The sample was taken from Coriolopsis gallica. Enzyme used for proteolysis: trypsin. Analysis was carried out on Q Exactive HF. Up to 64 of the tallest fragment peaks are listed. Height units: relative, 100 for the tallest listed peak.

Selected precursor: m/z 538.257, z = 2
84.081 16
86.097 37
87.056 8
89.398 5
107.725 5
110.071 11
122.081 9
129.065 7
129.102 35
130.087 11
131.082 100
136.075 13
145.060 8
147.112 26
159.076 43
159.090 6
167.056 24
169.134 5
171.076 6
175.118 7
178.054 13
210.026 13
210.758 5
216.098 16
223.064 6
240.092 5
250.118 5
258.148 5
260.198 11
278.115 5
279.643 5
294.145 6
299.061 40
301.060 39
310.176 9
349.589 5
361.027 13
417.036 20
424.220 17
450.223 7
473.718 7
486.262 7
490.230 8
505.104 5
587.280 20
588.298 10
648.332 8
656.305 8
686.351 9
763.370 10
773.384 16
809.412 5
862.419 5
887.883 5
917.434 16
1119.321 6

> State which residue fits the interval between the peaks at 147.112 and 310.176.
Here the gap is 163.064, a match for tyrosine (Y) with its residue mass of 163.063.

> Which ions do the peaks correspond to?
131.082 (a(2)), 159.076 (b(2)), 129.102 (y(1)-H2O), 147.112 (y(1)), 587.280 (y(4)), 424.220 (y(3)), 84.081 (immonium K-NH3), 917.434 (y(8)), 216.098 (b(3)), 773.384 (y(6)), 136.075 (immonium Y), 130.087 (y(1)-NH3), 310.176 (y(2)), 686.351 (y(5)), 87.056 (immonium N)

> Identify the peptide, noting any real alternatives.
- SAGSSVYNYK (prob. 99%)

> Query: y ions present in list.
y1, y2, y3, y4, y5, y6 and y8.

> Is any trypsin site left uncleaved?
No missed cleavages.

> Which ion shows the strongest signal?
The signal at m/z 131.082 is annotated a(2): the first 2 residues (SA), charge 1+, minus CO.